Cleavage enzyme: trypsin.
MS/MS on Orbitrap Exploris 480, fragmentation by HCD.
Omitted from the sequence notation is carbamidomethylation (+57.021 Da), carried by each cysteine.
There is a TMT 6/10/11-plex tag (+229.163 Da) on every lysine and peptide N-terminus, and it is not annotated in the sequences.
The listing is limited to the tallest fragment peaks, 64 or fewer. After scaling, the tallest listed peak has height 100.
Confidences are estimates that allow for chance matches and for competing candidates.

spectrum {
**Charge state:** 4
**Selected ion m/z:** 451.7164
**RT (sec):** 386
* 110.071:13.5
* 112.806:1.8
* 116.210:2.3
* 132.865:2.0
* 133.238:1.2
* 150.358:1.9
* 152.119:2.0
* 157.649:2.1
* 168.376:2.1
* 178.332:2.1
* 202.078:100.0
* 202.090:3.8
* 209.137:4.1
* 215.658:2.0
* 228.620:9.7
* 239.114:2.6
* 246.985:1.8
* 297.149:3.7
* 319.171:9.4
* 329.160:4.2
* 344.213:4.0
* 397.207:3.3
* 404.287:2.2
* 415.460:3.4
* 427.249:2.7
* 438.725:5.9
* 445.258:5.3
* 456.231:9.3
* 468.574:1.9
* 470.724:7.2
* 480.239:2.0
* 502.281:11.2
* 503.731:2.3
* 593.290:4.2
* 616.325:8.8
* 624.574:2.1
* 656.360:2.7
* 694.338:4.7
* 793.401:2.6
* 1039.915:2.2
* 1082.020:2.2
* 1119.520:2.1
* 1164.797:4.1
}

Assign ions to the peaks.
mz,ion
110.071,immonium H
228.620,y4^2+
297.149,y5^2+
319.171,y3
344.213,b1
397.207,y7^2+
427.249,b2-18
438.725,y8-64^2+
445.258,b2
456.231,y4
470.724,y8^2+
502.281,b3
593.290,y5
616.325,b4
694.338,y6
793.401,y7

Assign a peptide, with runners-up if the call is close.
NTGNTM[+15.9949]M[+15.9949]VTHHGSR, probability 0.99